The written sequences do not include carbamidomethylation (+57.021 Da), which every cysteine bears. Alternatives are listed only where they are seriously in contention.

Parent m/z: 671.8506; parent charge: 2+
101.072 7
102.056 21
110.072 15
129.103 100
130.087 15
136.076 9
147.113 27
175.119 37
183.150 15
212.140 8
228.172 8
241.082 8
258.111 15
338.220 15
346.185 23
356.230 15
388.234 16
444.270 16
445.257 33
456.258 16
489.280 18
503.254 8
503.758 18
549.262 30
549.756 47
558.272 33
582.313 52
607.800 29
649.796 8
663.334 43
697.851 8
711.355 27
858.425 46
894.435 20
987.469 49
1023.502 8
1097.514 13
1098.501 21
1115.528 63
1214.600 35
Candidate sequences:
- KVQEFEHVNGR, almost certain
PTMs: none; Molecular formula: C58H91N19O18; Monoisotopic mass: 1341.6789 Da; Mass error: +5.7 ppm; Backbone bonds with an ion: 9 of 10; From protein: Chromodomain-helicase-DNA-binding protein 4 (CHD4, Q14839); Location: 1505-1515; Taxon: Homo sapiens; Observed mass: 1341.687 Da
Peak labels:
101.072: imm Q
102.056: imm E
110.072: imm H
175.119: y1
228.172: b2
258.111: QE internal
338.220: b3-H2O
346.185: y3
356.230: b3
445.257: y4
549.262: y9-H2O++
549.756: y9-NH3++
558.272: y9++
582.313: y5
607.800: y10++
663.334: precursor-NH3++
711.355: y6
858.425: y7
987.469: y8
1097.514: y9-H2O
1098.501: y9-NH3
1115.528: y9
1214.600: y10

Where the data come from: Organism: Homo sapiens. Recorded for this sample: material: cell line; strain: A2780. Digestion: trypsin. Which fragmentation method? HCD.